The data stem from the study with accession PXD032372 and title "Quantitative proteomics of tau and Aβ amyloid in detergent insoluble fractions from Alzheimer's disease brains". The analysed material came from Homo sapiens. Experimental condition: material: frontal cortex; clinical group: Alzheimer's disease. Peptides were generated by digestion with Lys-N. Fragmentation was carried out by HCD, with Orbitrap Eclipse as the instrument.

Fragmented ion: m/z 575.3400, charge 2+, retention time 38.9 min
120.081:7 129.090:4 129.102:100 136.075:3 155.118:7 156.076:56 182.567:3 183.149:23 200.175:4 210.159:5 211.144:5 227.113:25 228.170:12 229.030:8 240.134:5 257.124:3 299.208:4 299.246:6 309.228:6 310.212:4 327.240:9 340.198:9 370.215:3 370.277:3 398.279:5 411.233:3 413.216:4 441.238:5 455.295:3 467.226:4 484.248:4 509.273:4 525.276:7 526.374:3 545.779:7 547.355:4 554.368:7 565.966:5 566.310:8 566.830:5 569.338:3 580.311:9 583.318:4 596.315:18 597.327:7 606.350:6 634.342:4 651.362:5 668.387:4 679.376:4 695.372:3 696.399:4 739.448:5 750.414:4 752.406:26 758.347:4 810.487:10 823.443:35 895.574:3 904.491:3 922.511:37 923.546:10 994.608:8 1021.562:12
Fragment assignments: 156.08 = y1; 227.11 = y2; 340.20 = y3; 411.23 = y4; 525.28 = y5; 596.32 = y6; 695.37 = y7; 752.41 = y8; 823.44 = y9; 922.51 = y10; 1021.56 = y11; 228.17 = b2; 327.24 = b3; 398.28 = b4; 455.30 = b5; 554.37 = b6; 739.45 = b8; 810.49 = b9; 994.61 = b11; 210.16 = b2-H2O; 211.14 = b2-NH3; 309.23 = b3-H2O; 310.21 = b3-NH3; 200.18 = a2; 299.25 = a3; 526.37 = a6; 566.83 = prec-NH3^2+; 257.12 = int. ANA
Candidate peptides:
1) KVVAGVANALAH, confident, 99%
Modifications: none
Elemental formula: C51H88N16O14
Calculated monoisotopic mass: 1148.6666 Da
Precursor mass error: -1.0 ppm
Explained intensity: 54%
Backbone bonds with an ion: 11 of 11
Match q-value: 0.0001
Precursor neutral mass: 1148.665 Da
Residues whose order the peaks leave open: none